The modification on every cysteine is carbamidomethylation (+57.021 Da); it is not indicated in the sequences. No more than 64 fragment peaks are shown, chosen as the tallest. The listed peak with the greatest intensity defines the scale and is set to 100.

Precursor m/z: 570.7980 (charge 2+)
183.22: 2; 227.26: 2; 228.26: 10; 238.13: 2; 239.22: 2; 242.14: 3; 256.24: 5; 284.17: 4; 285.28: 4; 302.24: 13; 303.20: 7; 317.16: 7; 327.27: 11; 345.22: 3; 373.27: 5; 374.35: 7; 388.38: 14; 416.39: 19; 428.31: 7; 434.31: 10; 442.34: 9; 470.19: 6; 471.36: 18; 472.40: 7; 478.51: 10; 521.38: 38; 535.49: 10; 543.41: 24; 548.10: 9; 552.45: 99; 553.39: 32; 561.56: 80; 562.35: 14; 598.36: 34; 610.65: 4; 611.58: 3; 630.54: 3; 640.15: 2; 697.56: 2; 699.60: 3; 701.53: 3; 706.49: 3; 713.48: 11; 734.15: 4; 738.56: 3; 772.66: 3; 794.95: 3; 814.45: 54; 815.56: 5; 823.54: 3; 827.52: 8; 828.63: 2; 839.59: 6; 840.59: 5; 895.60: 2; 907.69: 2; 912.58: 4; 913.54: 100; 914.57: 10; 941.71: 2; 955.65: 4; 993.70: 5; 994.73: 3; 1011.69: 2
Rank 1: VKVTDYSNSK
Certainty: 99%
Could also be: none in contention
PTMs: none; Formula: C49H81N13O18; Theoretical neutral mass: 1139.5823 Da; Explained intensity: 49%; Cleavages seen: 6 of 9; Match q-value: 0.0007; Measured neutral mass: 1139.581 Da; Stretches of unproven order: S7-K10
Ion assignments: 228.26 b2 | 327.27 b3 | 428.31 b4 | 521.38 y9(2+) | 543.41 b5 | 561.56 precursor-18(2+) | 598.36 y5 | 706.49 b6 | 713.48 y6 | 814.45 y7 | 815.56 y7 M+1 | 913.54 y8 | 914.57 y8 M+1

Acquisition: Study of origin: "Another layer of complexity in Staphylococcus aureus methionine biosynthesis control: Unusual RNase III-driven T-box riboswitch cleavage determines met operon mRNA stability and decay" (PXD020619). The biological material was derived from Staphylococcus aureus subsp. aureus str. Newman. The sample: strain: Newman; material: cells; medium: chemically defined medium without methionine; treatment: methionine addition after methionine deprivation; dose: 10 mM methionine. Enzymatic digestion was performed using trypsin. MS2 resolution: low (0.5 m/z tolerance).